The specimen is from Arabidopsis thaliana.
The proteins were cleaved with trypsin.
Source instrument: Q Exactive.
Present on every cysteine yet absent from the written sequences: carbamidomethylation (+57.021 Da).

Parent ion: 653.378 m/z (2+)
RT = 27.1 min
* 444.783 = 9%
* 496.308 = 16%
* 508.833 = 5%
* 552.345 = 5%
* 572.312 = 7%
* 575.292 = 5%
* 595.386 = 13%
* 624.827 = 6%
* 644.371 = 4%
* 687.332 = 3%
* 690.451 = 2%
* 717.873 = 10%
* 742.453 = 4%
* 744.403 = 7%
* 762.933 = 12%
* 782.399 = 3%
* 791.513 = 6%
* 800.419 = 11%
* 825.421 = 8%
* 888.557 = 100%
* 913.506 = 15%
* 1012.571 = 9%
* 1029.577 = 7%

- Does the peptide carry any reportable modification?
  The answer is no.

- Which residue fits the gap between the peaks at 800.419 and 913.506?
  The separation is 113.087, consistent with leucine or isoleucine (L/I) at residue mass 113.084.

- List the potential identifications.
  SDSKPTALLVFK 99%

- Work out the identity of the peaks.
  690.451 y6 | 791.513 y7 | 888.557 y8 | 444.783 y8^2 | 508.833 y9^2 | 552.345 y10^2 | 687.332 b7 | 800.419 b8 | 913.506 b9 | 1012.571 b10 | 782.399 b8-H2O | 644.371 precursor-H2O^2 | 595.386 PTALLV internal

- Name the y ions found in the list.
  y6, y7, y8, y9 and y10.

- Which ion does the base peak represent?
  The peak at m/z 888.557 belongs to y8, i.e. the last 8 residues (PTALLVFK), charge 1+.

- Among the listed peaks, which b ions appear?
  b7, b8, b9 and b10.

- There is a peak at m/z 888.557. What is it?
  What appears at m/z 888.557 is y8, namely the last 8 residues (PTALLVFK), charge 1+.